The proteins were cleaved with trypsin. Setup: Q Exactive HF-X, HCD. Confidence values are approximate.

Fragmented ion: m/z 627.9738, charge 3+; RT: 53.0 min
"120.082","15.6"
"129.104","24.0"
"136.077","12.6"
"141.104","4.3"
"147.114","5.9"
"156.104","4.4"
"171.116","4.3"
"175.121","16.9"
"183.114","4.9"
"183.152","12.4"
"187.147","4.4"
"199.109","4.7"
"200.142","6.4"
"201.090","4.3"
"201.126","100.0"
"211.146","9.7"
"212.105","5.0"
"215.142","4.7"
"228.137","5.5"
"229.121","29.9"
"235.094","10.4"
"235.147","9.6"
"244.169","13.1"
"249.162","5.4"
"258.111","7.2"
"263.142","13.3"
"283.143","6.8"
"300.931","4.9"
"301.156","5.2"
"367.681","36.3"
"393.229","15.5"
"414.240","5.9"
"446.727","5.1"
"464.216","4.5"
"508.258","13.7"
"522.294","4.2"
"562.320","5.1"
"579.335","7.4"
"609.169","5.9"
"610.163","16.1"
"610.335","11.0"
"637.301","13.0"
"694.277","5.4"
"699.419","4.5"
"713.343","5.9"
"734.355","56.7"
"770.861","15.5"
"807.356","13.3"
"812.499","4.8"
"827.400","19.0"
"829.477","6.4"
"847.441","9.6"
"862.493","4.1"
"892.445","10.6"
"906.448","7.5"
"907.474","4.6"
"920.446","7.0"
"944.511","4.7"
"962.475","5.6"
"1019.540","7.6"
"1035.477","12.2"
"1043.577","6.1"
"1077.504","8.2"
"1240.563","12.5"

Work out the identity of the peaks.
- y1 +R, 175.121
- y3 +AF, 393.229
- y4 +D, 508.258
- y5 +E, 637.301
- y6 +P, 734.355
- y6 2+, 367.681
- y7 +L, 847.441
- y8 +D, 962.475
- y9 +D, 1077.504
- y10 +Y, 1240.563
- y12 2+ +GK, 713.343
- y13 2+ +D, 770.861
- y14 2+ +L, 827.400
- b2 +DI, 229.121
- b8, 920.446
- b9 +D, 1035.477
- a2, 201.126
- int. LP-CO, 183.152
- int. LP, 211.146
- int. DGK, 301.156
- int. LDGK, 414.240
- int. DGKY, 464.216
- imm(F), 120.082
- imm(Y), 136.077

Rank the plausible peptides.
DILDGKYDDLPEDAFR
Confidence in the match: 0.99
Other candidates: none found

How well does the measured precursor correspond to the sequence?
Calc. m/z 627.9670, error +10.8 ppm.

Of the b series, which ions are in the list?
b2, b8 and b9.

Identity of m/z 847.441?
The annotation at m/z 847.441 is y7, which stands for the last 7 residues (LPEDAFR), charge 1+.

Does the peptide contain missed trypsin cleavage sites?
1 left uncut: after K6.